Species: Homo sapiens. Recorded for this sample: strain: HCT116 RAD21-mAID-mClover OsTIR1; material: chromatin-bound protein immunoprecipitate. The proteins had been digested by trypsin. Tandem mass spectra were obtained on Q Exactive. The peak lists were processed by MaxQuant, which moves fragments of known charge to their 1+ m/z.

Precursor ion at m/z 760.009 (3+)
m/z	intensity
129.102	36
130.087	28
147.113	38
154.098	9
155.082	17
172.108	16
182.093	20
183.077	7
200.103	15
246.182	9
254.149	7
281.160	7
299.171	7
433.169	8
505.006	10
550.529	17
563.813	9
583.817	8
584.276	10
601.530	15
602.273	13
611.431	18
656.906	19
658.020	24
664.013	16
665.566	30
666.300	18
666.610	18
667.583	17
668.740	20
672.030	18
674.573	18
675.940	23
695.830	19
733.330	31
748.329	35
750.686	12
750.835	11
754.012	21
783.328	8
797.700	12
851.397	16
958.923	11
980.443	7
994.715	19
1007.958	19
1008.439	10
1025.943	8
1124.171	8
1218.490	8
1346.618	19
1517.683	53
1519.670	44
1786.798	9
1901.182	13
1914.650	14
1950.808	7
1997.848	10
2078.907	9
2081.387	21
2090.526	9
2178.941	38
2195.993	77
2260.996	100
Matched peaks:
147.11 y1 +K
246.18 y2 +V
851.40 y8
980.44 y9 +E
1218.49 y11 +SE[+21.9819]
1346.62 y12 +K
2078.91 y18
200.10 b2 +QA
299.17 b3 +V
129.10 y1-H2O
130.09 y1-NH3
1786.80 y16-CH4SO
182.09 b2-H2O
183.08 b2-NH3
281.16 b3-H2O
172.11 a2
754.01 parent-H2O+++
Proposed sequence: QAVEM[+15.9949]KNDKSEEEQSSSSVK with a sodium ion in place of a proton (+21.982 Da); the site is not settled (prob. 40%)
Observed mass: 2277.005 Da